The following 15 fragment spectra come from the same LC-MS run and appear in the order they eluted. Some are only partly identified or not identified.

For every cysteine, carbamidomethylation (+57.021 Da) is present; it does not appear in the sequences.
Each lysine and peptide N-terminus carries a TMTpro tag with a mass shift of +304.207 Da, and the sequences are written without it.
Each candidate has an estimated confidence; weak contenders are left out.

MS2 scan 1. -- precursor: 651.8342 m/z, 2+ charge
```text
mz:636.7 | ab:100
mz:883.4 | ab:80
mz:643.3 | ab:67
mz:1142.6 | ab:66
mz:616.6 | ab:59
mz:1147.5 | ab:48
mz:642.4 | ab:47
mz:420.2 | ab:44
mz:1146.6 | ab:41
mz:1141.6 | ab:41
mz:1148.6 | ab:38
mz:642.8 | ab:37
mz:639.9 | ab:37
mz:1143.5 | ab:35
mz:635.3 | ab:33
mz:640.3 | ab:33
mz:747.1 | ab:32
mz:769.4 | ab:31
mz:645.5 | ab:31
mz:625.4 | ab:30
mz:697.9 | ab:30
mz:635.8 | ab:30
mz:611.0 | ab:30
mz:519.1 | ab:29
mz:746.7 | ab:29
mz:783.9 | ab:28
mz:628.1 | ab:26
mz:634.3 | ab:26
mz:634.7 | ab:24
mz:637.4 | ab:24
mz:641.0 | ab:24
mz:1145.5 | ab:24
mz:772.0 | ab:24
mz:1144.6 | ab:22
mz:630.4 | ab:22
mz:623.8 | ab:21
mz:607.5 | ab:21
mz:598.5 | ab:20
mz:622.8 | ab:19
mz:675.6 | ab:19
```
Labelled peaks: 883.4 y8, 420.2 b1 +D, 769.4 b4 +YSV, 642.4 a3, 642.8 parent-H2O++
Putative peptide: DYSVSANSR
Estimated confidence: good, 90%
Calculated mass: 1301.6536 Da
Precursor mass error: +0.2 ppm

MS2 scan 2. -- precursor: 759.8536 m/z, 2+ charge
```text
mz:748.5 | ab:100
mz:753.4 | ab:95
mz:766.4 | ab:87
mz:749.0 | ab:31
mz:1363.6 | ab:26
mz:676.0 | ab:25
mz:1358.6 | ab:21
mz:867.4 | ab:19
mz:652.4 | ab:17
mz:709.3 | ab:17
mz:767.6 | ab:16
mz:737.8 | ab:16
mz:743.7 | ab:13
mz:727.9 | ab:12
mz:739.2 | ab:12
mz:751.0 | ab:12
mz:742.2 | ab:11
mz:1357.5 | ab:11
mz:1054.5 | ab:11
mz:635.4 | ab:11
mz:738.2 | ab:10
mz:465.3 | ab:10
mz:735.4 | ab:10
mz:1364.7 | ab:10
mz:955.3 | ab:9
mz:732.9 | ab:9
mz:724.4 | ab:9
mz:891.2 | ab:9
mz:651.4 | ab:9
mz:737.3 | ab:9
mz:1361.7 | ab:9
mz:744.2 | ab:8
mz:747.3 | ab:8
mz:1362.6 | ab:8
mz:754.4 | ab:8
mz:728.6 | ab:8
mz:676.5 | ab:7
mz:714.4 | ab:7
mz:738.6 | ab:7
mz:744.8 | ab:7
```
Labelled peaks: 652.4 y5, 753.4 y6 +T, 955.3 y8 +SD, 1054.5 y9 +V, 465.3 b1 +C, 651.4 b3 +VS, 766.4 b4 +D, 867.4 b5 +T, 635.4 y5-NH3, 735.4 y6-H2O, 748.5 b4-H2O, 751.0 parent-H2O++, 754.4 y6 M+1, 767.6 b4 M+1
Putative peptide: CVSDTPGYCR
Estimated confidence: firm, 99%
Calculated mass: 1517.6927 Da
Precursor mass error: -0.1 ppm

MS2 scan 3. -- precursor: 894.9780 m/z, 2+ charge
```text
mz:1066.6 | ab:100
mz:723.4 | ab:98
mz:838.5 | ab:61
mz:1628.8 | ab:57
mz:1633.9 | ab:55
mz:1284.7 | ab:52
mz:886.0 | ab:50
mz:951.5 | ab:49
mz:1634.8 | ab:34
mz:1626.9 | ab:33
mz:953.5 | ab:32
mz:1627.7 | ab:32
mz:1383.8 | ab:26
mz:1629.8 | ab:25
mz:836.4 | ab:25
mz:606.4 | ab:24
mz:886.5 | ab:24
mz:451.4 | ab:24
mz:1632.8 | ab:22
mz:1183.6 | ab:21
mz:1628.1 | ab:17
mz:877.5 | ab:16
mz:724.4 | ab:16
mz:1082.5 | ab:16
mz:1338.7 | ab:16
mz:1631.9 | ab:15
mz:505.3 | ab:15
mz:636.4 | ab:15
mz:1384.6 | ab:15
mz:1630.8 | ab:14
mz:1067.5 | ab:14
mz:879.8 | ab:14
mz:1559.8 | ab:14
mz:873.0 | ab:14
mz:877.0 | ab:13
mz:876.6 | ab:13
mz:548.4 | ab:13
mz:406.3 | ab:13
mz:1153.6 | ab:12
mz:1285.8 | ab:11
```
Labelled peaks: 451.4 y1 +K, 636.4 y3 +GQ, 723.4 y4 +S, 838.5 y5 +D, 953.5 y6 +D, 1082.5 y7 +E, 1183.6 y8 +T, 1284.7 y9 +T, 1383.8 y10 +V, 406.3 b1 +T, 505.3 b2 +V, 606.4 b3 +T, 836.4 b5 +TE, 951.5 b6 +D, 1066.6 b7 +D, 1153.6 b8 +S, 1338.7 b10 +GQ, 886.0 parent-H2O++, 724.4 y4 M+1, 1067.5 b7 M+1, 1285.8 y9 M+1, 1384.6 y10 M+1
Putative peptide: TVTTEDDSGQK
Estimated confidence: firm, 99%
Calculated mass: 1787.9398 Da
Precursor mass error: +0.9 ppm

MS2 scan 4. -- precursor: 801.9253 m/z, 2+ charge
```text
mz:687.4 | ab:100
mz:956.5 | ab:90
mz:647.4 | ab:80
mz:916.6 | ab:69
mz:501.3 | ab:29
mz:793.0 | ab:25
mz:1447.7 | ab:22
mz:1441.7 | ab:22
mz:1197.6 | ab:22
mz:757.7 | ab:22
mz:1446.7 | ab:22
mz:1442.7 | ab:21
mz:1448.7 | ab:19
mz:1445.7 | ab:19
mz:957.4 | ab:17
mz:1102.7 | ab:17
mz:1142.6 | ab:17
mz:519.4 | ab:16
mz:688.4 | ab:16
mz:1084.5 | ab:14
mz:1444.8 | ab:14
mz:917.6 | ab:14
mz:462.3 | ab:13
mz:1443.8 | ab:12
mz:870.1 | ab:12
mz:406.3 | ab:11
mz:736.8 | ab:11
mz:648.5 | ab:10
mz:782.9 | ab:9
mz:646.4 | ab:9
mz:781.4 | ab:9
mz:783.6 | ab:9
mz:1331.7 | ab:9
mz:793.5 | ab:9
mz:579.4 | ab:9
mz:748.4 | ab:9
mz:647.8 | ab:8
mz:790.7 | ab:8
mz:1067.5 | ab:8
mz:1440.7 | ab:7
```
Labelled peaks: 687.4 y7, 956.5 y10 +PGD, 1084.5 y11 +Q, 1197.6 y12 +L, 406.3 b1 +T, 519.4 b2 +L, 647.4 b3 +Q, 916.6 b6 +PGD, 1102.7 b8 +GE, 1331.7 b11 +ASA, 1067.5 y11-NH3, 501.3 y5 or b2-H2O, 793.0 parent-H2O++, 688.4 y7 M+1, 917.6 b6 M+1, 957.4 y10 M+1
Putative peptide: TLQPGDGEASAPR
Estimated confidence: firm, 99%
Calculated mass: 1601.8334 Da
Precursor mass error: +1.7 ppm

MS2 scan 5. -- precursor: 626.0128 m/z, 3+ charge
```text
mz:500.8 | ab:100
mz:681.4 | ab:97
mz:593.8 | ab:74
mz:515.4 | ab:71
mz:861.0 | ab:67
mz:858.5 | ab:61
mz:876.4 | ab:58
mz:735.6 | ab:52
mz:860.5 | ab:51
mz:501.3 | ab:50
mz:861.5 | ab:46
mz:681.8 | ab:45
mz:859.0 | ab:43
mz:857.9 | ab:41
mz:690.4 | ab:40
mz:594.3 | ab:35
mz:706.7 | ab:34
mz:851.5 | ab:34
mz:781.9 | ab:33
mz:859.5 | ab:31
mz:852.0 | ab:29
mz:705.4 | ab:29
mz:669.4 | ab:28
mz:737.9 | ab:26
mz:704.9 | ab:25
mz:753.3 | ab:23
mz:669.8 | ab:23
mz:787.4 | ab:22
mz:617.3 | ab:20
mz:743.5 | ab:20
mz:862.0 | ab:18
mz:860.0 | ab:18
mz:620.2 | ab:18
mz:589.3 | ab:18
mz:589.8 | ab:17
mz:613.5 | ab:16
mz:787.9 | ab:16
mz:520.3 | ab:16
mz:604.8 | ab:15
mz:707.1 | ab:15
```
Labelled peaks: 515.4 y4, 743.5 y6 +LD, 500.8 y8++ +TR, 593.8 y10++ +GE, 690.4 b3 +QQE, 876.4 b5 +GE, 681.4 b9++, 737.9 b10++ +L, 787.4 b11++ +V, 851.5 b12++ +Q, 620.2 parent-H2O+++
Putative peptide: QQEGETRLDLVQR
Estimated confidence: firm, 99%
Calculated mass: 1875.0135 Da
Precursor mass error: +1.6 ppm

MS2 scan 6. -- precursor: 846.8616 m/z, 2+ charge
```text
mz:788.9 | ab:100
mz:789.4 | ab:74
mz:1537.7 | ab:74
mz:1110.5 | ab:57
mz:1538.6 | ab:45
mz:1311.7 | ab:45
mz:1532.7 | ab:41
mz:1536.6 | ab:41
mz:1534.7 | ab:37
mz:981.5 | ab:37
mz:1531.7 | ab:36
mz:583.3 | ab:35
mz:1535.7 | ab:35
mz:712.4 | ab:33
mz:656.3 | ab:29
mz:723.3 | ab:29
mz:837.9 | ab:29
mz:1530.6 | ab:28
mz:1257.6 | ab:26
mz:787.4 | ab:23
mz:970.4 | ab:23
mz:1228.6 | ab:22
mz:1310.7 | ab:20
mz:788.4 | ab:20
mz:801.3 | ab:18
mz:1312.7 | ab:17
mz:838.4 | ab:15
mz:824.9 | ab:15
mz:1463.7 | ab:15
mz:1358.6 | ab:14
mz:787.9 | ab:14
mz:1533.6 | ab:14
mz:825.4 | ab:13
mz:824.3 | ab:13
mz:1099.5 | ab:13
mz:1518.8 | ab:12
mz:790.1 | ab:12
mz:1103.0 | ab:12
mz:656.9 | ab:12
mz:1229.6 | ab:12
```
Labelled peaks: 583.3 y4, 712.4 y5 +E, 970.4 y7 +EE, 1099.5 y8 +E, 1228.6 y9 +E, 723.3 b3 +CEE, 981.5 b5 +EE, 1110.5 b6 +E, 1257.6 b7 +F, 1358.6 b8 +T, 1518.8 b9 +C, 824.3 y6-NH3, 837.9 parent-H2O++, 1229.6 y9 M+1
Putative peptide: CEEEEEFTCR
Estimated confidence: firm, 99%
Calculated mass: 1691.7092 Da
Precursor mass error: -0.3 ppm

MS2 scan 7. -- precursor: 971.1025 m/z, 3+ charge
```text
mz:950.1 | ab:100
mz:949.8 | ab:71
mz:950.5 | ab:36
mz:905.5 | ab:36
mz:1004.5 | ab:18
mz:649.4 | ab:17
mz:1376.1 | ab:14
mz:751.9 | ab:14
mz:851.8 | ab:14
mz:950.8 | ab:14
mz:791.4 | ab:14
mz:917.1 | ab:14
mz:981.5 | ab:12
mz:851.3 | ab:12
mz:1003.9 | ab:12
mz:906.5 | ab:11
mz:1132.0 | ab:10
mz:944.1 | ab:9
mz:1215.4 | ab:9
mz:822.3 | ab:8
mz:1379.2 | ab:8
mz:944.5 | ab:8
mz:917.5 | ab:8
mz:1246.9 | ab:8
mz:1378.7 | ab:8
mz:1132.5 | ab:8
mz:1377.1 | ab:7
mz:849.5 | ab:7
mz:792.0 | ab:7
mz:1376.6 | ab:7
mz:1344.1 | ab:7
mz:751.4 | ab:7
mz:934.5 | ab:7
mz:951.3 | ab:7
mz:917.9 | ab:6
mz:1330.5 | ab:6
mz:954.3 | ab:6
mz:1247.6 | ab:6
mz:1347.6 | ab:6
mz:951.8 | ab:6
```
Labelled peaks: 905.5 y7, 1132.0 y16++, 649.4 b3 +DND, 981.5 b6 +CGD, 1215.4 b8 +M[+15.9949]S, 1330.5 b9 +D, 1003.9 b12++ +EKD, 791.4 b4-H2O or y10++, 1246.9 y18++ or b16++, 906.5 y7 M+1
Putative peptide: DNDCGDM[+15.9949]SDEKDCPTQPFR
Estimated confidence: good, 90%
Calculated mass: 2910.2716 Da
Precursor mass error: +4.8 ppm

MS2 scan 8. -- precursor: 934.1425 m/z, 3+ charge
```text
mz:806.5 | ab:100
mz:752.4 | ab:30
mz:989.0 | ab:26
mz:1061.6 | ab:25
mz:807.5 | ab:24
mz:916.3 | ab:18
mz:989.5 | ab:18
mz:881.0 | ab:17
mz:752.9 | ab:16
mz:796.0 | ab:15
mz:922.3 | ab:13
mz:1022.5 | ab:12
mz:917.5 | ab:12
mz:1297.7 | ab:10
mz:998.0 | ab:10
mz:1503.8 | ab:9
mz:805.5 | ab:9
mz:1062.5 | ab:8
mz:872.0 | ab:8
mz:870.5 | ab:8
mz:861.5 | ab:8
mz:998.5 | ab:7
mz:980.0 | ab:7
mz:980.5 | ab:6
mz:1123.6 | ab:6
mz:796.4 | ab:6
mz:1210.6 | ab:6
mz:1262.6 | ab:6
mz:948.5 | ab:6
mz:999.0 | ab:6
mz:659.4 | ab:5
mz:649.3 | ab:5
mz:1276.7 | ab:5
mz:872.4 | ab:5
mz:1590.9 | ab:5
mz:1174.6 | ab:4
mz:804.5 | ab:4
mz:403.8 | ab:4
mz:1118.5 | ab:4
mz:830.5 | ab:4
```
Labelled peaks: 806.5 y4, 403.8 y4++, 1022.5 y6 +SE, 1123.6 y7 +T, 1210.6 y8 +S, 1297.7 y9 +S, 649.3 y9++, 870.5 y14++, 804.5 b5, 861.5 b6 +G, 948.5 b7 +S, 1061.6 b8 +I, 1276.7 b11 +GGT, 1503.8 b13 +NI, 752.4 b13++, 1590.9 b14 +S, 796.0 b14++, 998.0 b18++, 1262.6 b20++ +PK, 659.4 b4-NH3, 830.5 b15-H2O++, 881.0 b16-H2O++, 989.0 b18-H2O++, 807.5 y4 M+1, 1062.5 b8 M+1
Putative peptide: GQGEQGSIGGTNISSTSEPKEE
Estimated confidence: firm, 99%
Calculated mass: 2799.4020 Da
Precursor mass error: +1.3 ppm

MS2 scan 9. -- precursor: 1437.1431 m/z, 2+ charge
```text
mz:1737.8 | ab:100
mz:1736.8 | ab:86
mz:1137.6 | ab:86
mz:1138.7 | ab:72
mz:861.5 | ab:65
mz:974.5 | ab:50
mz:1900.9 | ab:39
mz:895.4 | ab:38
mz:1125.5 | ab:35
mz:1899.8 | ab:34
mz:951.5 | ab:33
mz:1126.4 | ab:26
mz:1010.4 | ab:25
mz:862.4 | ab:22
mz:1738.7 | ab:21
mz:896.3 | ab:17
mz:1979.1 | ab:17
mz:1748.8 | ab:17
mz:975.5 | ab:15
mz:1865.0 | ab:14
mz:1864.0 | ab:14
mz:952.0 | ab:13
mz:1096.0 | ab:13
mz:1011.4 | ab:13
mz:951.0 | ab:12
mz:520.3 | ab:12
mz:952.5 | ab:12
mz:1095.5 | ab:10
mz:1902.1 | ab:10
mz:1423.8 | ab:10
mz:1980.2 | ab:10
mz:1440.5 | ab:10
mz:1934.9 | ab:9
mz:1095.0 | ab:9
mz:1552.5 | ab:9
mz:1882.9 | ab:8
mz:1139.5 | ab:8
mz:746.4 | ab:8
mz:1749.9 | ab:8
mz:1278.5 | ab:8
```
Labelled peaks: 895.4 y9, 1010.4 y10 +D, 1125.5 y11 +D, 1552.5 y15, 1736.8 y17 +PS, 1899.8 y18 +Y, 520.3 b2 +TN, 746.4 b4 +PE, 861.5 b5 +D, 974.5 b6 +I, 1137.6 b7 +Y, 1748.8 b13, 1864.0 b14 +D, 1979.1 b15 +D, 1882.9 y18-NH3, 862.4 b5 M+1, 896.3 y9 M+1, 975.5 b6 M+1, 1011.4 y10 M+1, 1126.4 y11 M+1, 1138.7 b7 M+1, 1737.8 y17 M+1, 1749.9 b13 M+1, 1865.0 b14 M+1, 1900.9 y18 M+1, 1980.2 b15 M+1
Putative peptide: TNPEDIYPSNPTDDDVSSGSSSER
Estimated confidence: good, 90%
Calculated mass: 2872.2807 Da
Precursor mass error: -3.2 ppm

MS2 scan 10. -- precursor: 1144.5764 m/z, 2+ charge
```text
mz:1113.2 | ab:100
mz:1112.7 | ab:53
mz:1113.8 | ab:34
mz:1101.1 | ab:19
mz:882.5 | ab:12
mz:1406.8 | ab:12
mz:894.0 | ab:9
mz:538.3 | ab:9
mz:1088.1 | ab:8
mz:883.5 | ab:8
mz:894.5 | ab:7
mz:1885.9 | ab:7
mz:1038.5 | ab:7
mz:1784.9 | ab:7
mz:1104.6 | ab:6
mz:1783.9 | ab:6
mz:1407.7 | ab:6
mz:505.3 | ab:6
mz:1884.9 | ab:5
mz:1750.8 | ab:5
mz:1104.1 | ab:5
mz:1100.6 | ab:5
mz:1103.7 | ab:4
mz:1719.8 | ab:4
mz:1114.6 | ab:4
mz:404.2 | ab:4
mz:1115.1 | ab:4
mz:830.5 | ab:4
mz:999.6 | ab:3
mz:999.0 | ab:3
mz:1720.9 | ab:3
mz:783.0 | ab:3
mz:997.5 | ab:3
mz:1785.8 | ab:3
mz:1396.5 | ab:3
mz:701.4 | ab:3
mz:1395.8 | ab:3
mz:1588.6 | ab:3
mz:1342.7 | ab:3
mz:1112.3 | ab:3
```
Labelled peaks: 538.3 y4, 882.5 y7 +QTD, 997.5 y8 +D, 1783.9 y15, 1884.9 y16 +T, 404.2 b1 +V, 505.3 b2 +T, 701.4 b4 +PV, 830.5 b5 +E, 1406.8 b10, 1750.8 b13 +QTD, 1885.9 a14, 883.5 y7 M+1, 1407.7 b10 M+1, 1784.9 y15 M+1
Putative peptide: VTPVENTM[+15.9949]VDQTDYSIR
Estimated confidence: good, 90%
Calculated mass: 2287.1327 Da
Precursor mass error: +2.4 ppm

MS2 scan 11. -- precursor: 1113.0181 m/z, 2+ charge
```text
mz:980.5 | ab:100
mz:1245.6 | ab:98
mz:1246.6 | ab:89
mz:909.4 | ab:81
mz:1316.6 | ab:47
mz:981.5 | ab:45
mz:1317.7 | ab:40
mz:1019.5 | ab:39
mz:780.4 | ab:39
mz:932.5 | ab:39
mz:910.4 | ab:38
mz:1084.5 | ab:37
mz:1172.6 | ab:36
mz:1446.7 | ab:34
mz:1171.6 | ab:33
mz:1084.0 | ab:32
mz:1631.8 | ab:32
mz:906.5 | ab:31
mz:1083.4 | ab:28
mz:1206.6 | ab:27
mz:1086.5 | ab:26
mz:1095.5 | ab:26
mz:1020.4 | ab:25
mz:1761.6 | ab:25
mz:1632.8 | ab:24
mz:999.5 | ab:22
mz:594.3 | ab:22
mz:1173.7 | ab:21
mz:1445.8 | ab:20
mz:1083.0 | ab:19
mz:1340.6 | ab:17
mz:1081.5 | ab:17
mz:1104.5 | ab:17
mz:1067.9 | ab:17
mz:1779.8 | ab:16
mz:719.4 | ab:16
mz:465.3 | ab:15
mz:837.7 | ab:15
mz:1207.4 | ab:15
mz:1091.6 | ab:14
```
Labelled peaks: 1019.5 y9, 1245.6 y11 +PE, 1316.6 y12 +A, 1445.8 y13 +E, 1631.8 y14 +W, 465.3 b1 +C, 594.3 b2 +E, 780.4 b3 +W, 909.4 b4 +E, 980.5 b5 +A, 1206.6 b7 +PE, 1779.8 b12, 1761.6 b12-H2O, 910.4 b4 M+1, 981.5 b5 M+1, 1020.4 y9 M+1, 1246.6 y11 M+1, 1317.7 y12 M+1, 1632.8 y14 M+1
Putative peptide: CEWEAPEGCEQVLTGR
Estimated confidence: good, 90%
Calculated mass: 2224.0213 Da
Precursor mass error: +0.1 ppm

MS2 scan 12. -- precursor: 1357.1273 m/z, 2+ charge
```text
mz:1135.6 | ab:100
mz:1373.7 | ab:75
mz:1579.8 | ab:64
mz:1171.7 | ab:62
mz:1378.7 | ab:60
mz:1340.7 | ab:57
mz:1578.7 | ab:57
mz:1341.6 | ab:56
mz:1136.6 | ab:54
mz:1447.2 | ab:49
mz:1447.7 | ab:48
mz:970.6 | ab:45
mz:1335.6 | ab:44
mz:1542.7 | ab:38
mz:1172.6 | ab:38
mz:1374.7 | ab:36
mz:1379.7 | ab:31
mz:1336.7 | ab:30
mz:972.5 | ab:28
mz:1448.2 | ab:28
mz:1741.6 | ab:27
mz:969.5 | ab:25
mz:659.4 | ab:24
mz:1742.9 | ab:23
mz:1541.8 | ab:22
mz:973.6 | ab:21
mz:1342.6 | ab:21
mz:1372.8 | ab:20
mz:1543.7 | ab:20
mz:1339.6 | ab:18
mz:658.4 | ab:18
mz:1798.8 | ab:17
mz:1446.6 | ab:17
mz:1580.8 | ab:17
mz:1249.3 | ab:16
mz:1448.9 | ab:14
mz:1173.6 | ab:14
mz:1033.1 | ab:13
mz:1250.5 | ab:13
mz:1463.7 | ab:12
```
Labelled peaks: 972.5 y8, 1135.6 y9 +Y, 1378.7 y12 +GAD, 659.4 b4, 1335.6 b11, 1463.7 b13 +GA, 1578.7 b14 +D, 973.6 y8 M+1, 1136.6 y9 M+1, 1336.7 b11 M+1, 1379.7 y12 M+1, 1579.8 b14 M+1
Putative peptide: GAPEGTVCGSDGADYPGECQLLR
Estimated confidence: good, 90%
Calculated mass: 2712.2444 Da
Precursor mass error: -1.6 ppm

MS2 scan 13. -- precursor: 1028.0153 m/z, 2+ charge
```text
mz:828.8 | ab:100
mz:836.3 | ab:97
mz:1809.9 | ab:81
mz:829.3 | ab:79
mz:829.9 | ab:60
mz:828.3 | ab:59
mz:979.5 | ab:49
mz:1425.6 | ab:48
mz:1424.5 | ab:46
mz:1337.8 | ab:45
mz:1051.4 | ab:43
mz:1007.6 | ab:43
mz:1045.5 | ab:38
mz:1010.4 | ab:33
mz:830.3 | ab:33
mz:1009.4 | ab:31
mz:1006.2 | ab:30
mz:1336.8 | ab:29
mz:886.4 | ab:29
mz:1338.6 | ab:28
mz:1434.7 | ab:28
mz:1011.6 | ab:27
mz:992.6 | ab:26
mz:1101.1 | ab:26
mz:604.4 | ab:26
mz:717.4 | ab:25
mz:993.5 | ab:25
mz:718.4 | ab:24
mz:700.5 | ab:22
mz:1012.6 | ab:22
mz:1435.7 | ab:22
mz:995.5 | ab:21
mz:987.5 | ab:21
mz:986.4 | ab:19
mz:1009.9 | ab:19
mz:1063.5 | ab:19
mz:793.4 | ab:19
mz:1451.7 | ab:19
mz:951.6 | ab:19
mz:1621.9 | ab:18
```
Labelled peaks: 793.4 y7, 1051.4 y9 +EE, 1451.7 y13, 1621.9 y15 +GL, 604.4 b3 +EGL, 717.4 b4 +I, 1434.7 b11, 1809.9 b14 +FID, 986.4 b7-H2O, 987.5 b7-NH3, 1435.7 b11 M+1
Putative peptide: EGLITADEEGDFIDAR
Estimated confidence: good, 90%
Calculated mass: 2054.0129 Da
Precursor mass error: +1.5 ppm

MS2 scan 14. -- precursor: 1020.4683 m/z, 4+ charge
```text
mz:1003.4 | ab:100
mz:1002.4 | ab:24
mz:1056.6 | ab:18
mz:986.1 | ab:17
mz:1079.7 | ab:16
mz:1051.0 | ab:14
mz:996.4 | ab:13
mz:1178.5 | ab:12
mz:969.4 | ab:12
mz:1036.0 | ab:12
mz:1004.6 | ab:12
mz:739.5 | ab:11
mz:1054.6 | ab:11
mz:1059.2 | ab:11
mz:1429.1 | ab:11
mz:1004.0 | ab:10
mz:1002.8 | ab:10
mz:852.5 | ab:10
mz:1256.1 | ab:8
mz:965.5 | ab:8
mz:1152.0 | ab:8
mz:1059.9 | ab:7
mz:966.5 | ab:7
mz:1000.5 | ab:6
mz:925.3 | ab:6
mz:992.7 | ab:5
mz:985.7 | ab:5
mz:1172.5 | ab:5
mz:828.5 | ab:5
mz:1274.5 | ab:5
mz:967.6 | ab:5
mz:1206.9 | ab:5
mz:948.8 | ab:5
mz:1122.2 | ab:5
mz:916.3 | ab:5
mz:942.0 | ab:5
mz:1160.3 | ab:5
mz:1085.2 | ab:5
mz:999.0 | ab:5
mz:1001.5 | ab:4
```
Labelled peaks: 1059.2 y17++, 739.5 b4, 852.5 b5 +L, 965.5 b6 +I
Putative peptide: AEAYLIEEM[+15.9949]YDEAIQDYETAQEHNENDQQIR
Estimated confidence: tentative, 60%

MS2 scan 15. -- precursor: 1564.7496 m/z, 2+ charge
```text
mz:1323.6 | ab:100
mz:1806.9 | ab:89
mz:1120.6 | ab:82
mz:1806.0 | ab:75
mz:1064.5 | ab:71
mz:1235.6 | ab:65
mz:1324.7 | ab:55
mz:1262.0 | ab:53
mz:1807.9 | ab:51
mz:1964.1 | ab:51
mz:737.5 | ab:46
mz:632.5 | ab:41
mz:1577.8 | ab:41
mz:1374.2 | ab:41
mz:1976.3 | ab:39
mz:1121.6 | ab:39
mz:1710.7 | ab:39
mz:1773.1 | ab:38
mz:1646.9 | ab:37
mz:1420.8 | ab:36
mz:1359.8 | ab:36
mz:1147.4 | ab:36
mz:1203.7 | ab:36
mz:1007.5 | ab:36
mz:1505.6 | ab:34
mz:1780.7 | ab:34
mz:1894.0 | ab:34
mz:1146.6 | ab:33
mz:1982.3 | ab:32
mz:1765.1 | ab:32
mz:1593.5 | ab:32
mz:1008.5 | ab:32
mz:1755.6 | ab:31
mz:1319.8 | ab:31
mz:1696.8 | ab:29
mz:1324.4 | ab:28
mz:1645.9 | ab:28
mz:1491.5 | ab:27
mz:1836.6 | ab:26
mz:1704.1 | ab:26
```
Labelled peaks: 1007.5 y9, 1120.6 y10 +L, 1235.6 y11 +D, 1645.9 y15, 1806.0 y16 +C, 632.5 b3 +EVV, 1064.5 b7, 1323.6 b10 +GSD, 1780.7 b14, 1894.0 b15 +I, 1324.4 b10 M+1, 1806.9 y16 M+1
Putative peptide: EVVTSEDGSDCPEAIDLGIGTLDEFR
Estimated confidence: good, 90%
Calculated mass: 3127.4828 Da
Precursor mass error: +0.6 ppm

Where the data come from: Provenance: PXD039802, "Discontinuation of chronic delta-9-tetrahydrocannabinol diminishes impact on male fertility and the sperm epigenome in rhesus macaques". Organism of origin: Macaca mulatta. Protein cleavage by trypsin. Measured on Orbitrap Fusion. Fragment m/z values are accurate only to about 0.5.